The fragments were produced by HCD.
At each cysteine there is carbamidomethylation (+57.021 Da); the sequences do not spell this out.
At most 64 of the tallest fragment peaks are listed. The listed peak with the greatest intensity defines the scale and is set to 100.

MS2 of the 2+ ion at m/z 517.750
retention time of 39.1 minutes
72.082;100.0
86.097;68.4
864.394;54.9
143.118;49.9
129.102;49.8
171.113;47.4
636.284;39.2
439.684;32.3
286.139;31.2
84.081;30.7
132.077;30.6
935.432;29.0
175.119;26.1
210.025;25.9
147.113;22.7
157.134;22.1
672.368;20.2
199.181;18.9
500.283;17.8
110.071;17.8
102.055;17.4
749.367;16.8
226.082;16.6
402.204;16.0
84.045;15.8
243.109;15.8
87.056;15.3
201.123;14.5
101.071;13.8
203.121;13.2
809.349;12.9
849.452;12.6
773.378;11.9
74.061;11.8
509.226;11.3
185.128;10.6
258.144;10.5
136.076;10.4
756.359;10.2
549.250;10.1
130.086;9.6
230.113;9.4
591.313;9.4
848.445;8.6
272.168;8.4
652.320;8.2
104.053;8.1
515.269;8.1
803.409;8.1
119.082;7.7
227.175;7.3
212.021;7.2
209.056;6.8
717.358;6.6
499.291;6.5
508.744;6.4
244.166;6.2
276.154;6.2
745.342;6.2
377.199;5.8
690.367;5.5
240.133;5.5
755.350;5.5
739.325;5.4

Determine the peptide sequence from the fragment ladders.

A precursor at m/z 517.750 with charge 2+ means a neutral mass of 1033.485 Da.

y series, C-terminal residue first, counted from water plus a proton (19.018):
y1 147.113: +128.095 = K
y2 276.154: +129.041 = a gap consistent with E
y3 377.199: +101.045 = T
y5 549.250: +172.051 = a mass that would fit D + G
y6 636.284: +87.034 = S
y7 749.367: +113.083 = L/I
y8 864.394: +115.027 = D
y9 935.432: +71.038 = A
From the end of the y ladder to the whole peptide (MH+): 99.06 = V

b ions: N-terminus first, starting mass one proton (1.007):
b2 171.113: +170.106 = a mass that would fit A + V, or G + L/I
b3 286.139: +115.026 = D

Putting the steps together: VADLS[172.051 Da]T[129.041 Da]K. This is not a full sequence. Mass does not tell L from I, so L stands for either.

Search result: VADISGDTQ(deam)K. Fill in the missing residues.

172.051 Da is GD, whose residues add up to 172.048.
129.041 Da is Q(deam), whose residues add up to 129.043.
Total: 1033.493 Da calculated, 1033.485 Da from the precursor.

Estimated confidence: high
Fragment assignments:
m/z 72.082: Imm-V
m/z 74.061: Imm-T
m/z 84.081: Imm-K-NH3
m/z 86.097: Imm-L/I
m/z 129.102: y1-H2O
m/z 130.086: y1-NH3
m/z 143.118: a2
m/z 147.113: y1
m/z 171.113: b2
m/z 201.123: internal IS
m/z 258.144: a3
m/z 276.154: y2
m/z 286.139: b3
m/z 377.199: y3
m/z 508.744: parent-H2O++
m/z 549.250: y5
m/z 636.284: y6
m/z 749.367: y7
m/z 864.394: y8
m/z 935.432: y9